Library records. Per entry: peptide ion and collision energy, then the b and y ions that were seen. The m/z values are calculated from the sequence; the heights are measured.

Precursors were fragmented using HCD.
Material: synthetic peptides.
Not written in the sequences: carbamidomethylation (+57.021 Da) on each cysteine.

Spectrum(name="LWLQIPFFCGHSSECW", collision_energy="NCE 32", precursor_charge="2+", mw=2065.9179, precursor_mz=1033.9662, mz=np.array([205.097, 300.171, 365.128, 413.255, 541.313, 654.397, 707.271, 805.293, 862.315, 1022.345, 1169.414, 1316.482, 1413.535, 1526.619, 1573.762]), y=np.array([2, 100, 6, 30, 20, 6, 3, 13, 10, 7, 7, 4, 58, 6, 1]), annotation=["y1", "b2", "y2", "b3", "b4", "b5", "y11++", "y6", "y7", "y8", "y9", "y10", "y11", "y12", "b13"])

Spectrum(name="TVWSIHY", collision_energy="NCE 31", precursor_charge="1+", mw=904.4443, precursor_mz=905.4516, mz=np.array([201.123, 319.140, 387.203, 432.224, 474.235, 519.256, 587.319, 705.336, 724.378]), y=np.array([8, 100, 5, 9, 10, 8, 1, 3, 4]), annotation=["b2", "y2", "b3", "y3", "b4", "y4", "b5", "y5", "b6"])

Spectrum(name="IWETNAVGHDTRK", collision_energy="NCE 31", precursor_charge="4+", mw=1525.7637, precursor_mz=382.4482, mz=np.array([147.113, 202.634, 300.171, 303.214, 328.677, 333.177, 357.188, 404.262, 406.722, 429.213, 442.241, 499.262, 504.749, 519.289, 530.261, 549.786, 614.307, 644.304, 656.347, 713.369, 812.437, 883.474]), y=np.array([17, 6, 29, 2, 39, 3, 100, 39, 33, 8, 19, 4, 1, 40, 5, 2, 2, 3, 8, 32, 3, 1]), annotation=["y1", "y3++", "b2", "y2", "y5++", "y9+++", "y6++", "y3", "y7++", "b3", "y8++", "y9++", "b9++", "y4", "b4", "y10++", "y11++", "b5", "y5", "y6", "y7", "y8"])

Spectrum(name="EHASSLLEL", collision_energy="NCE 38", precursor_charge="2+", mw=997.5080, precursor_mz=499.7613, mz=np.array([132.102, 267.109, 338.146, 425.178, 512.210, 625.294, 738.378]), y=np.array([100, 50, 47, 16, 28, 56, 25]), annotation=["y1", "b2", "b3", "b4", "b5", "b6", "b7"])

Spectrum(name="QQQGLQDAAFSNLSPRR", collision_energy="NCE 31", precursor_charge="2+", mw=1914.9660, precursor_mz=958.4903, mz=np.array([175.119, 257.124, 555.289, 559.807, 766.402, 798.374, 830.432, 894.461, 1118.607, 1233.633]), y=np.array([24, 6, 5, 65, 7, 38, 13, 8, 100, 6]), annotation=["y1", "b2", "b5", "y10++", "y14++", "b7", "y15++", "y16++", "y10", "y11"])

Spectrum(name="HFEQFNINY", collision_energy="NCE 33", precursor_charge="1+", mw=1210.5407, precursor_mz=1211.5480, mz=np.array([285.135, 296.124, 414.177, 542.236, 689.304, 798.378, 803.347, 916.431, 1030.474]), y=np.array([100, 6, 38, 71, 55, 2, 89, 59, 22]), annotation=["b2", "y2", "b3", "b4", "b5", "y6", "b6", "b7", "b8"])

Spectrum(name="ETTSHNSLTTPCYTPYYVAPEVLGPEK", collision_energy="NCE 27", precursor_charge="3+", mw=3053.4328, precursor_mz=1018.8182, mz=np.array([147.113, 373.208, 430.230, 434.742, 470.261, 536.749, 543.314, 556.236, 585.275, 642.382, 665.291, 670.279, 731.385, 746.822, 757.311, 781.909, 797.346, 845.872, 868.477, 870.395, 927.404, 939.515, 971.443, 991.982, 1008.936, 1038.583, 1042.506, 1058.470, 1072.491, 1093.989, 1169.543, 1201.646, 1329.574, 1364.710, 1461.762, 1492.637, 1562.810, 1593.685]), y=np.array([3, 7, 21, 4, 4, 2, 10, 3, 2, 7, 5, 6, 47, 7, 6, 16, 16, 4, 88, 17, 7, 77, 19, 21, 3, 54, 4, 3, 46, 2, 2, 33, 11, 12, 100, 10, 11, 25]), annotation=["y1", "y3", "y4", "y8++", "y9++", "b10++", "y5", "b5", "b11++", "y6", "b12++", "b6", "y13++", "b13++", "b7", "y14++", "b14++", "b15++", "y8", "b8", "b16++", "y9", "b9", "y17++", "b17++", "y10", "y18++", "b18++", "b10", "b19++", "b11", "y11", "b12", "y12", "y13", "b13", "y14", "b14"])

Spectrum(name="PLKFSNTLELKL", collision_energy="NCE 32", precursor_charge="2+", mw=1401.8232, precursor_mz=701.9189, mz=np.array([132.102, 211.144, 260.197, 339.239, 373.281, 486.307, 573.340, 596.850, 917.530, 1030.557, 1064.599, 1143.641, 1192.694]), y=np.array([21, 51, 82, 38, 45, 32, 15, 38, 55, 62, 100, 64, 52]), annotation=["y1", "b2", "y2", "b3", "y3", "b4", "b5", "y10++", "y8", "b9", "y9", "b10", "y10"])

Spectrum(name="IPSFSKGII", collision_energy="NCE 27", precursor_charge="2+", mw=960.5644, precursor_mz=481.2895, mz=np.array([132.102, 211.144, 245.186, 298.176, 302.207, 332.705, 359.200, 376.221, 415.742, 424.747, 430.302, 445.245, 517.334, 532.277, 660.372, 664.403, 717.393, 751.435, 830.477, 848.488]), y=np.array([4, 5, 1, 1, 1, 1, 4, 1, 4, 100, 2, 1, 3, 1, 1, 5, 6, 15, 2, 11]), annotation=["y1", "b2", "y2", "b3", "y3", "y6++", "b7++", "y7++", "b8++", "y8++", "y4", "b4", "y5", "b5", "b6", "y6", "b7", "y7", "b8", "y8"])

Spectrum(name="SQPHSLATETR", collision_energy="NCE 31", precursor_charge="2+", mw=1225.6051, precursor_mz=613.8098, mz=np.array([175.119, 216.098, 276.167, 313.151, 405.209, 450.210, 457.738, 506.257, 506.265, 537.242, 570.294, 577.294, 650.326, 690.378, 721.363, 777.410, 822.410, 914.469, 951.453, 1011.522]), y=np.array([2, 20, 12, 1, 1, 3, 16, 100, 100, 1, 2, 8, 1, 9, 1, 35, 1, 10, 2, 44]), annotation=["y1", "b2", "y2", "b3", "y3", "b4", "y8++", "y4", "y9++", "b5", "y10++", "y5", "b6", "y6", "b7", "y7", "b8", "y8", "b9", "y9"])

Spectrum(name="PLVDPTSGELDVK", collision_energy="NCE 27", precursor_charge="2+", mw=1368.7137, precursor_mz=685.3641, mz=np.array([147.113, 211.144, 246.181, 310.213, 425.239, 473.248, 660.356, 945.489, 1060.516, 1124.547, 1159.584, 1272.668]), y=np.array([33, 100, 25, 27, 58, 10, 14, 69, 44, 27, 45, 14]), annotation=["y1", "b2", "y2", "b3", "b4", "y9++", "y6", "y9", "y10", "b11", "y11", "y12"])

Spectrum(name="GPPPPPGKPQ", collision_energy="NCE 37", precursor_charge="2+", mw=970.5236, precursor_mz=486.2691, mz=np.array([147.076, 155.081, 244.129, 252.134, 263.653, 312.179, 349.187, 360.706, 372.224, 409.232, 429.246, 446.240, 457.758, 526.298, 623.351, 720.404, 817.457]), y=np.array([1, 85, 18, 19, 3, 18, 9, 23, 2, 15, 2, 1, 1, 24, 100, 77, 61]), annotation=["y1", "b2", "y2", "b3", "y5++", "y6++", "b4", "y7++", "y3", "y8++", "y4", "b5", "y9++", "y5", "y6", "y7", "y8"])